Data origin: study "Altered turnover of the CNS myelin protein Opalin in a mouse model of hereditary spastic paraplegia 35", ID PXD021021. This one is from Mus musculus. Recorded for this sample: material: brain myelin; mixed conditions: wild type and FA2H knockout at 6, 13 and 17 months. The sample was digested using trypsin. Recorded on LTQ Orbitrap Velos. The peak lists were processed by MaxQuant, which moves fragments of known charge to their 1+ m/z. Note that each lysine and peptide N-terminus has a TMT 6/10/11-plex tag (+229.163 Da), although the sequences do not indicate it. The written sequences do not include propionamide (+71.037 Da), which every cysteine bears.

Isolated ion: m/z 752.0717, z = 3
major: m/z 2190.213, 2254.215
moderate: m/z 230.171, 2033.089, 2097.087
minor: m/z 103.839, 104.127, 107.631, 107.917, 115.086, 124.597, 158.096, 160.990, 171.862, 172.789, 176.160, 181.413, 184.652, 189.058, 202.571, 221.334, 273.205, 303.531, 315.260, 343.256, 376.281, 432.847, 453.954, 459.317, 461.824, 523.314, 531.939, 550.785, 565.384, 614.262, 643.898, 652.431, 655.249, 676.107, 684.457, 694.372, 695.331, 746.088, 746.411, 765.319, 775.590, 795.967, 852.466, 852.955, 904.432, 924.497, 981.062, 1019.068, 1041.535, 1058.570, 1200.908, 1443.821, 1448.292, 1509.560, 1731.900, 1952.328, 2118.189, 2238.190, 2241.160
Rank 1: IEEGMDQINKDM[Oxidation]K (good)
PTMs: oxidation on M12
Calculated mass: 2253.1953 Da
Cleavages seen: 4 of 12
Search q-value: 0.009
Source protein: Synaptosomal-associated protein 25 (Snap25, P60879)
Position in protein: 60-72
Organism: Mus musculus
Order taken from the database: E2-D6, Q7-D11
Explained peaks: 376.281 y1 +K, 523.314 y2 +M[Oxidation], 343.256 b1 +I, 904.432 b6, 1731.900 b11, 459.317 y2-CH4SO, 315.260 a1, 2254.215 p, 230.171 intact tag